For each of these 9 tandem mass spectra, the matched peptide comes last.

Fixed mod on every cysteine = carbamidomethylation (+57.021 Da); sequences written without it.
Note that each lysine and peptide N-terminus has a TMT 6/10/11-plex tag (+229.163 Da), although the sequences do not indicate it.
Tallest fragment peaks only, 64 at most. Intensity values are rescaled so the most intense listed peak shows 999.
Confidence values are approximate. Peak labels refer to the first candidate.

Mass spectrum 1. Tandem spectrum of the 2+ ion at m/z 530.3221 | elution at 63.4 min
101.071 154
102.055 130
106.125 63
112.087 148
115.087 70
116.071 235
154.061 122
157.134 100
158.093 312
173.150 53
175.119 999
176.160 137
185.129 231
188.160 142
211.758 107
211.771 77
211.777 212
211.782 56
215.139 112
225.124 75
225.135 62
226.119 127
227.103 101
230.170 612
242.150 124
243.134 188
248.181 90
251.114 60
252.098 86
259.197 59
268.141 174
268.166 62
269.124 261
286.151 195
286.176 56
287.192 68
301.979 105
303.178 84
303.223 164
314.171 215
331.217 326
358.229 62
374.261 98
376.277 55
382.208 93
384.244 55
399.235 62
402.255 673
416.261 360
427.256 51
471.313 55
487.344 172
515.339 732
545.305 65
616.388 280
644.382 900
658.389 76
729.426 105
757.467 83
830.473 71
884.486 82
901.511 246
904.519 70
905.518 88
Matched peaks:
y1 175.119
y2 303.178
y3 416.261
y4 545.305
y5 658.389
y6 729.426
b1 331.217
b2 402.255
b3 515.339
b4 644.382
b5 757.467
y1-NH3 158.093
y2-NH3 286.151
y3-NH3 399.235
b2-H2O 384.244
a1 303.223
a2 374.261
a3 487.344
a4 616.388
internal-AL-CO 157.134
internal-AL 185.129
internal-LE-CO 215.139
internal-LE-H2O 225.124
internal-LQ 242.150
internal-LE 243.134
internal-ALE 314.171
internal-ALEL 427.256
immonium Q 101.071
immonium E 102.055
immonium R-NH3 112.087
cleaved tag 230.170
Candidate sequences:
1. TALELQR, probability 99%
Modified residues: only the fixed ones
Backbone bonds with an ion: 6 of 6
Residues whose order the peaks leave open: none

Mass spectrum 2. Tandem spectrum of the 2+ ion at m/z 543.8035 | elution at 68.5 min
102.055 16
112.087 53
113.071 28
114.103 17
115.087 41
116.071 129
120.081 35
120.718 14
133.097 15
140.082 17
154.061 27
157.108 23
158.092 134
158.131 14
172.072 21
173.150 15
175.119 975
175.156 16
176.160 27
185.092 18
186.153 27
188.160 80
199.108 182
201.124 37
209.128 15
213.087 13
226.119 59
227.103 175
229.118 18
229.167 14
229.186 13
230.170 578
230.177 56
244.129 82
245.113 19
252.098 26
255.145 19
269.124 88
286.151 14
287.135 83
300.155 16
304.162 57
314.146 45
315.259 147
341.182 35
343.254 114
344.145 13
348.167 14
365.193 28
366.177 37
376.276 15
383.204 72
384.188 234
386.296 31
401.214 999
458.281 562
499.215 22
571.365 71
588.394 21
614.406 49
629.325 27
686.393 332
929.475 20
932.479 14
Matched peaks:
y1 175.119
y2 304.162
y3 401.214
y5 629.325
b1 343.254
b2 458.281
b3 571.365
b4 686.393
y1-H2O 157.108
y1-NH3 158.092
y2-H2O 286.151
y2-NH3 287.135
y3-H2O 383.204
y3-NH3 384.188
y4-NH3 499.215
a1 315.259
internal-DP-CO 185.092
internal-PE-CO 199.108
internal-DI-CO 201.124
internal-DP 213.087
internal-PE 227.103
internal-DI 229.118
internal-DID 344.145
immonium E 102.055
immonium R-NH3 112.087
cleaved tag 230.170
Candidate sequences:
1. IDIDPER, probability 99%
Modified residues: only the fixed ones
Backbone bonds with an ion: 6 of 6
Residues whose order the peaks leave open: none

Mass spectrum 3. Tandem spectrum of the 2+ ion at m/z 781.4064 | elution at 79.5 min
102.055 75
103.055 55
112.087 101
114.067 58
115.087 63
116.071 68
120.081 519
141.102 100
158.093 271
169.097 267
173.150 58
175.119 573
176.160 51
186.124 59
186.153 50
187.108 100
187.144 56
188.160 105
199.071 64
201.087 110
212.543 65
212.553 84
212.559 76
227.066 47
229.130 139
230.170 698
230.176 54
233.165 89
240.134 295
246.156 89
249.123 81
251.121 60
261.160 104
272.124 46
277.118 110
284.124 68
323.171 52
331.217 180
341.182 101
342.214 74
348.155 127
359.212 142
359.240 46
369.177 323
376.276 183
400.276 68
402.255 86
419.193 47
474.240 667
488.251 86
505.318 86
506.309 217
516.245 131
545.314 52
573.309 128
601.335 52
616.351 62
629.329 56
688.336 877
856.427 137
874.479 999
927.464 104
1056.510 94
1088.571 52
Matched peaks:
y1 175.119
y2 246.156
y3 359.240
y4 506.309
y8 874.479
y10 1088.571
b1 359.212
b2 474.240
b3 573.309
b4 688.336
b6 856.427
b7 927.464
b8 1056.510
y1-NH3 158.093
y2-NH3 229.130
y3-NH3 342.214
a1 331.217
a3 545.314
internal-PA-CO 141.102
internal-PA 169.097
internal-AE 201.087
internal-FL-CO 233.165
internal-PAA 240.134
internal-EF-CO 249.123
internal-FL 261.160
internal-AAE 272.124
internal-EF 277.118
internal-DPA 284.124
internal-AEF 348.155
internal-PAAE 369.177
internal-AAEF 419.193
internal-PAAEF 516.245
internal-PAAEFL 629.329
immonium E 102.055
immonium R-NH3 112.087
immonium F 120.081
cleaved tag 230.170
Candidate sequences:
1. EDVDPAAEFLAR, probability 99%
Modified residues: only the fixed ones
Backbone bonds with an ion: 10 of 11
Residues whose order the peaks leave open: P5-A6

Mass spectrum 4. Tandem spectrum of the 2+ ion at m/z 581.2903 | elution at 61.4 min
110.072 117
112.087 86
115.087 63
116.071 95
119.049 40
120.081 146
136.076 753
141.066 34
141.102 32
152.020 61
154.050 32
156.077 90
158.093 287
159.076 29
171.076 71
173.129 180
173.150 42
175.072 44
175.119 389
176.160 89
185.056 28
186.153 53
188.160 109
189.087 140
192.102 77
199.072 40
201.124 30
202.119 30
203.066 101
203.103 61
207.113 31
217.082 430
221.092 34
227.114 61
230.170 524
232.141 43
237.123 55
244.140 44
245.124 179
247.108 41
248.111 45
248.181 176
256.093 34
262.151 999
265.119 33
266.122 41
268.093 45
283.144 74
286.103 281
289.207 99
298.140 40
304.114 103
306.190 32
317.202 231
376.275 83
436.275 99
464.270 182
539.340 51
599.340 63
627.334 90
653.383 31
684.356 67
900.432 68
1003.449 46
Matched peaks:
y1 175.119
y2 262.151
b1 317.202
b2 464.270
b3 627.334
b4 684.356
b6 900.432
y1-NH3 158.093
y2-H2O 244.140
y2-NH3 245.124
a1 289.207
a2 436.275
a3 599.340
internal-GT-H2O 141.066
internal-GT 159.076
internal-DS-CO 175.072
internal-DS-H2O 185.056
internal-TD-CO 189.087
internal-TD-H2O 199.072
internal-DS 203.066
internal-TD 217.082
internal-YG 221.092
internal-TDS-H2O 286.103
internal-TDS 304.114
immonium R-NH3 112.087
immonium F 120.081
immonium Y 136.076
cleaved tag 230.170
Candidate sequences:
1. SFYGTDSR, probability 99%
Modified residues: only the fixed ones
Backbone bonds with an ion: 6 of 7
Residues whose order the peaks leave open: T5-D6

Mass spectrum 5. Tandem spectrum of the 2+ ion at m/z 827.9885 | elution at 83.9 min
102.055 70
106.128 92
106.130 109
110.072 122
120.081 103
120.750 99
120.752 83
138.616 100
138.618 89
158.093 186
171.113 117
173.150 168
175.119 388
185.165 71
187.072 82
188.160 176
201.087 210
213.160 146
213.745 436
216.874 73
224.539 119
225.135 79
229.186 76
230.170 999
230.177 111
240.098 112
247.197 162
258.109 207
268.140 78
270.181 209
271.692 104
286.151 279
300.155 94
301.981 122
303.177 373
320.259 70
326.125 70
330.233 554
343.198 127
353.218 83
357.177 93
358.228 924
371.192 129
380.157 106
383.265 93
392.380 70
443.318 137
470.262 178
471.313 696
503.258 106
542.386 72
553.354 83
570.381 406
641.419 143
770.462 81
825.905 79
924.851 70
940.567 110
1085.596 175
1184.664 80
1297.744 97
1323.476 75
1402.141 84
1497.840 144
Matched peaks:
y1 175.119
y2 303.177
y4 503.258
y10 1085.596
y11 1184.664
y12 1297.744
b1 358.228
b2 471.313
b3 570.381
b4 641.419
b5 770.462
b7 940.567
y1-NH3 158.093
y2-NH3 286.151
b3-NH3 553.354
a1 330.233
a2 443.318
a3 542.386
internal-VA 171.113
internal-LV-CO 185.165
internal-EG 187.072
internal-AE 201.087
internal-LV 213.160
internal-EQ-H2O 240.098
internal-EQ 258.109
internal-GLV 270.181
internal-VAE 300.155
internal-VAEG 357.177
internal-AEGL 371.192
internal-GLVL 383.265
immonium E 102.055
cleaved tag 230.170
Candidate sequences:
1. QLVAEGLVLAEQR, probability 99%
Modified residues: only the fixed ones
Backbone bonds with an ion: 9 of 12
Residues whose order the peaks leave open: G6-L7, V8-L9, A10-E11

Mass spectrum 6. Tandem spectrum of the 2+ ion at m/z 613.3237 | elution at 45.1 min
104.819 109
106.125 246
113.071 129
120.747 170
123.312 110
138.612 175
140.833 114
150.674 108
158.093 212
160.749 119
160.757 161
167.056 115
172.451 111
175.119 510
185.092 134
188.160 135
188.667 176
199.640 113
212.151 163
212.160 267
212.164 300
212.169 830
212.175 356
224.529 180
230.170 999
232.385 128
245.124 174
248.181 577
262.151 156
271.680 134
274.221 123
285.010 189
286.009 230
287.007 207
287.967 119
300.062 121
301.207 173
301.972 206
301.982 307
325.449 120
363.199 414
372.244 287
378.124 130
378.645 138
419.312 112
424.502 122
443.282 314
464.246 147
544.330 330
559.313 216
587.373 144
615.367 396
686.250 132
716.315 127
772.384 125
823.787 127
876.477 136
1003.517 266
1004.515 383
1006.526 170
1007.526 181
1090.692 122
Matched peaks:
y1 175.119
y2 262.151
y3 363.199
y4 464.246
b1 301.207
b2 372.244
b3 443.282
b4 544.330
b5 615.367
y1-NH3 158.093
y2-NH3 245.124
a5 587.373
cleaved tag 230.170
Candidate sequences:
1. AAATAM(ox)TTSR, probability 99%
Modified residues: oxidation on M6
Backbone bonds with an ion: 9 of 9
Residues whose order the peaks leave open: none

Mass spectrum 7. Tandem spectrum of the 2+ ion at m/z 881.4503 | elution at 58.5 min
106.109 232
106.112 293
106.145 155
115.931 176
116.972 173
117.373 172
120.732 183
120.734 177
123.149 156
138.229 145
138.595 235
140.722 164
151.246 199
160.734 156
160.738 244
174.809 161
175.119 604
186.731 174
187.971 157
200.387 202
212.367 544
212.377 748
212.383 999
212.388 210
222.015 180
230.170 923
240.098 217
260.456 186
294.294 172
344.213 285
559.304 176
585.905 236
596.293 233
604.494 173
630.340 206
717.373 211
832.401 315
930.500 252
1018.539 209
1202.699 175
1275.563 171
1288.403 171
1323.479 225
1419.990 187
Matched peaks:
y1 175.119
y8 930.500
b1 344.213
b3 559.304
b4 630.340
b5 717.373
b6 832.401
cleaved tag 230.170
Candidate sequences:
1. NTNASDEQQVASLR, probability 90%
Modified residues: only the fixed ones
Backbone bonds with an ion: 6 of 13
Residues whose order the peaks leave open: T2-N3, E7-L13

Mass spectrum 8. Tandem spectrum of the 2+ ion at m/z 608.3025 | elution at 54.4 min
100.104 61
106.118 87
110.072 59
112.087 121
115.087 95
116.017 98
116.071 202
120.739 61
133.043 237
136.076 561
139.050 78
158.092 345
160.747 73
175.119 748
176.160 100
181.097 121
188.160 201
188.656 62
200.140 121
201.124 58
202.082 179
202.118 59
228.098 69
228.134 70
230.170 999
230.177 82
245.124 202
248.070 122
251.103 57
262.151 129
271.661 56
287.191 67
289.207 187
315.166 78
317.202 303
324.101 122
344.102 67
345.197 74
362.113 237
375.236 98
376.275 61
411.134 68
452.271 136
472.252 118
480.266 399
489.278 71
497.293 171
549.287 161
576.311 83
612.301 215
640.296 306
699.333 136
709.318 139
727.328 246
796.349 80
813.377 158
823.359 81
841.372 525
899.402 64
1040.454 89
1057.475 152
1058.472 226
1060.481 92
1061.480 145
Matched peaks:
y1 175.119
y2 262.151
y3 375.236
y4 489.278
y5 576.311
y7 899.402
b1 317.202
b2 480.266
b3 640.296
b4 727.328
b5 841.372
y1-NH3 158.092
y2-NH3 245.124
y4-NH3 472.252
b4-H2O 709.318
b5-H2O 823.359
a1 289.207
a2 452.271
a3 612.301
a4 699.333
a5 813.377
internal-NI-CO 200.140
internal-IS 201.124
internal-SN 202.082
internal-NI 228.134
internal-CS 248.070
internal-SNI 315.166
internal-YC 324.101
internal-CSN-H2O 344.102
internal-CSN 362.113
internal-YCS 411.134
immonium R-NH3 112.087
immonium C(cam) 133.043
immonium Y 136.076
cleaved tag 230.170
Candidate sequences:
1. SYCSNISR, probability 99%
Modified residues: only the fixed ones
Backbone bonds with an ion: 7 of 7
Residues whose order the peaks leave open: none

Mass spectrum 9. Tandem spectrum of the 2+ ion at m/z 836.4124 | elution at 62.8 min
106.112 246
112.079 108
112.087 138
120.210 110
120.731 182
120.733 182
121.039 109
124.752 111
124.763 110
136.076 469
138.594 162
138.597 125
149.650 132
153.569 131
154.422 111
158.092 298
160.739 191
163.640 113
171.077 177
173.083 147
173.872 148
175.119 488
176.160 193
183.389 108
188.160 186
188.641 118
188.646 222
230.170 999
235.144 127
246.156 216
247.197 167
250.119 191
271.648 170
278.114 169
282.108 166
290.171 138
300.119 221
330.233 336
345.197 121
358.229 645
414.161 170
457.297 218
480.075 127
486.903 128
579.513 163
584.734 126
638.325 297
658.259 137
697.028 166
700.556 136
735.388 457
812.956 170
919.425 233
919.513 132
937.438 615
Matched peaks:
y1 175.119
y5 638.325
y8 937.438
b1 358.229
b2 457.297
b4 735.388
y1-NH3 158.092
y8-H2O 919.425
a1 330.233
internal-DPS-H2O 282.108
internal-DPS 300.119
internal-PSDN 414.161
immonium R-NH3 112.087
immonium Y 136.076
cleaved tag 230.170
Candidate sequences:
1. QVYDPSDNYVSR, probability 90%
Modified residues: only the fixed ones
Backbone bonds with an ion: 5 of 11
Residues whose order the peaks leave open: Y3-D4, P5-D7, N8-S11

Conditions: Sampled organism(s): Drosophila melanogaster. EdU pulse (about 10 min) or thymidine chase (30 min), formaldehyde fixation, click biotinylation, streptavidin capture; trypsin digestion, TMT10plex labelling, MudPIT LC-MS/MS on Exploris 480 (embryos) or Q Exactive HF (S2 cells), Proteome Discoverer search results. Recorded for this sample: material: whole embryos; time: 3-5 h after egg laying (post-MZT); extract: iPOND streptavidin pull-down of EdU-labelled nascent chromatin; multiplexed conditions: EdU pulse and thymidine chase replicates. The digestion used trypsin. The experiment used HCD for fragmentation.